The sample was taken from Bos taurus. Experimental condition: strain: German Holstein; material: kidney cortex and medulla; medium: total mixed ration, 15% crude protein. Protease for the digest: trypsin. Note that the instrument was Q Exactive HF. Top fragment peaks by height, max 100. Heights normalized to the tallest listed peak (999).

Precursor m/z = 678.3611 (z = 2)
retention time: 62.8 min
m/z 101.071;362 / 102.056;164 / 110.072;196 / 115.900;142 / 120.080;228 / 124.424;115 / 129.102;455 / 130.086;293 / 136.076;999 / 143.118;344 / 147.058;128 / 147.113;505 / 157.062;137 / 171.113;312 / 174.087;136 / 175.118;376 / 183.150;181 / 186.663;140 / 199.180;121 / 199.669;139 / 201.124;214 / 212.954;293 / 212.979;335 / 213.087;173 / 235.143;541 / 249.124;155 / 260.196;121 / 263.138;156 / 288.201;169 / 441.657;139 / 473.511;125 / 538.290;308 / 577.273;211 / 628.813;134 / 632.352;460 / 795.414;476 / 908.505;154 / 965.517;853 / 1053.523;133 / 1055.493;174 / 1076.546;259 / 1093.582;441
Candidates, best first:
* VYQGLYC[Propionamide]VAIR, near certain
Modifications: propionamide on C7
Chemical formula: C62H98N16O16S
Theoretical neutral mass: 1354.7067 Da
Intensity explained: 51%
Backbone bonds with an ion: 7 of 10
From protein: 26S proteasome non-ATPase regulatory subunit 6 (PSMD6, Q3T0B2)
Protein positions: 182-192
Residues whose order the peaks leave open: V1-Y2, C7-A9
Labelled peaks:
101.07 immonium Q
136.08 immonium Y
143.12 internal GL-CO
171.11 internal GL
175.12 y1
235.14 a2
263.14 b2
288.20 y2
632.35 y5
795.41 y6
908.51 y7
965.52 y8
1076.55 y9-NH3
1093.58 y9